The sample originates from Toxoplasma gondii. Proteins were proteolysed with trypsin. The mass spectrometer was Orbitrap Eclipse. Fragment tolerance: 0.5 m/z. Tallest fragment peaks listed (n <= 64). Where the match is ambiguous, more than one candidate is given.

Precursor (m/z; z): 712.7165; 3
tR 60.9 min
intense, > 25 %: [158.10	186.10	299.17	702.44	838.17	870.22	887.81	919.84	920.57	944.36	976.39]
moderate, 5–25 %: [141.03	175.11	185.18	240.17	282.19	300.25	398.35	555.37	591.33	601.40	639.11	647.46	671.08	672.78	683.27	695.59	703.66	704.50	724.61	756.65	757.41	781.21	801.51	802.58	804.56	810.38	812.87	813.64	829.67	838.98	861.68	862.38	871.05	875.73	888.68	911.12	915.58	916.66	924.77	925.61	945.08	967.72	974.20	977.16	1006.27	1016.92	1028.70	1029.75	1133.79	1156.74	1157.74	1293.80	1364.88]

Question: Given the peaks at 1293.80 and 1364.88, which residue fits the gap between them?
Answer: Gap of 71.08 observed, consistent with residue mass 71.04 for alanine (A).

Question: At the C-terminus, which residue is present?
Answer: R = arginine.

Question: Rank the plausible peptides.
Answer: NALVNLM(ox)AHQLNVTGQQIR
Confidence: 0.99

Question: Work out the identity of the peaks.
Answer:
- y1, 175.11
- y5, 601.40
- y6, 702.44
- y7, 801.51
- y8, 915.58
- y9, 1028.70
- y10, 1156.74
- y11, 1293.80
- y11²⁺, 647.46
- y12, 1364.88
- y12²⁺, 683.27
- y13²⁺, 756.65
- y14²⁺, 812.87
- y15²⁺, 870.22
- y16²⁺, 919.84
- y17²⁺, 976.39
- b2, 186.10
- b3, 299.17
- b3-NH3, 282.19
- a2, 158.10
- b4 or y3-H2O, 398.35
- y8 iso1, 916.66
- y9 iso1, 1029.75
- y10 iso1, 1157.74

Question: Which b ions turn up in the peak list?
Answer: b2 and b3.

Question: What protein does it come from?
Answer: non-specific serine/threonine protein kinase (CDPK6, S8EQY1), residues 1324 to 1342.

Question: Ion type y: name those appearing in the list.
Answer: y1, y5, y6, y7, y8, y9, y10, y11, y12, y13, y14, y15, y16 and y17.

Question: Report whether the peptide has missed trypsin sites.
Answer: None were missed.